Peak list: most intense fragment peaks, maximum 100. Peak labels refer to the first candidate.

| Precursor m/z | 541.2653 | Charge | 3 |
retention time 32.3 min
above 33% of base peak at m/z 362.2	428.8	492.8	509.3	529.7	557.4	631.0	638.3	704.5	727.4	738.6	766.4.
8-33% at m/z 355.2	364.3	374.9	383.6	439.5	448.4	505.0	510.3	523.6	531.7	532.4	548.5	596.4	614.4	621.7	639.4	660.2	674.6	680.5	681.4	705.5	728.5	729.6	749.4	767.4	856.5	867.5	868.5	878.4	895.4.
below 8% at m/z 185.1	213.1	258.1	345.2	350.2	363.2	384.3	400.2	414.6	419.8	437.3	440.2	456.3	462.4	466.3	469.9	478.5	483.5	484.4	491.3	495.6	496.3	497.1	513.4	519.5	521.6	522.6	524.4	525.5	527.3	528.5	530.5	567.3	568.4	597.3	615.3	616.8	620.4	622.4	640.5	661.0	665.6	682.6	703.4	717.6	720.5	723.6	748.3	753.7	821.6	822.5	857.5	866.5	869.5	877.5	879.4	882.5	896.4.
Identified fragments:
m/z 362.2: y3 +SQK
m/z 509.3: y4 +F
m/z 638.3: y5 +E
m/z 766.4: y6 +Q
m/z 895.4: y7 +E
m/z 448.4: y7(2+)
m/z 505.0: y8(2+) +L
m/z 456.3: b4
m/z 527.3: b5 +A
m/z 614.4: b6 +S
m/z 727.4: b7 +L
m/z 364.3: b7(2+)
m/z 856.5: b8 +E
m/z 428.8: b8(2+)
m/z 492.8: b9(2+) +Q
m/z 557.4: b10(2+) +E
m/z 631.0: b11(2+) +F
m/z 674.6: b12(2+) +S
m/z 738.6: b13(2+) +Q
m/z 345.2: y3-NH3
m/z 491.3: y4-H2O
m/z 749.4: y6-NH3
m/z 878.4: y7-NH3
m/z 596.4: b6-H2O
m/z 355.2: b7-H2O(2+)
m/z 548.5: y9(2+) or b10-H2O(2+)
m/z 363.2: y3 iso1
m/z 510.3: y4 iso1
m/z 615.3: b6 iso1
m/z 639.4: y5 iso1
m/z 728.5: b7 iso1
m/z 767.4: y6 iso1
m/z 857.5: b8 iso1
m/z 879.4: y7-NH3 iso1
m/z 896.4: y7 iso1
Ranked matches:
1. RPSDASLEQEFSQK 99%
Molecular formula: C68H108N20O26 | Explained intensity: 61% | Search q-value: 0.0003 | Order not shown by the fragments: R1-D4

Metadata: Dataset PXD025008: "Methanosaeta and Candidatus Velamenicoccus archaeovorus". Sample details: run type: fraction series; organism: Methanosaeta and Candidatus Velamenicoccus archaeovorus (enrichment culture); material: cells; medium: methanogenic medium with limonene as carbon source; fraction: gel slice 10. Cleaved with trypsin. Instrument and fragmentation method: LTQ Orbitrap Velos, CID. Fragment masses are of low resolution, good to about 0.5 m/z.